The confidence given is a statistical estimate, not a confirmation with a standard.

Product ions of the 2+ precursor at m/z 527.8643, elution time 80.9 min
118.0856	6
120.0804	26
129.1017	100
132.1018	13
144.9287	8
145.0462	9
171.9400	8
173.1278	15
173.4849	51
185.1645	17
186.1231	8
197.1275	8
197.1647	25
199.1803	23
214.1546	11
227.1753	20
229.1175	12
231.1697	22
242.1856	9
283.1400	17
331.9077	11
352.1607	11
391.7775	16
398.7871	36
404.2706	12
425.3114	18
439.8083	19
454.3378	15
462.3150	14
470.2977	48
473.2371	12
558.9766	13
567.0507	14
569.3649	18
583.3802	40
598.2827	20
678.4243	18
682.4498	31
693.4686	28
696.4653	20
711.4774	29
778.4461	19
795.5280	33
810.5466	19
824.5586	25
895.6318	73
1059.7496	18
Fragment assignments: y1 +L at 132.1018 | y2 +V at 231.1697 | b2 +KL at 242.1856 | b4 +LD at 470.2977 | b6 +KL at 711.4774 | b7 +L at 824.5586 | b8^2+ +V at 462.3150 | y6-H2O at 682.4498 | y7-H2O at 795.5280 | b6-H2O at 693.4686 | b7-NH3^2+ at 404.2706 | int. KLLV at 454.3378
Match: KLLDKLLVL
Posterior probability: 0.60
Competing matches: KLLVELKVI, probability 0.30
Another sequence also explains some of the peaks.
Measured neutral mass: 1053.714 Da

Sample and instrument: The biological material was derived from Homo sapiens. Sample conditions: run type: fraction series; strain: SK-N-MC expressing HLA-A*02:01; material: cells; health: Ewing sarcoma; treatment: untreated; extract: HLA class I peptides (bb7.2 immunoprecipitation); fraction: 4. Enzyme: none (no digestion step). Which instrument? Orbitrap Fusion.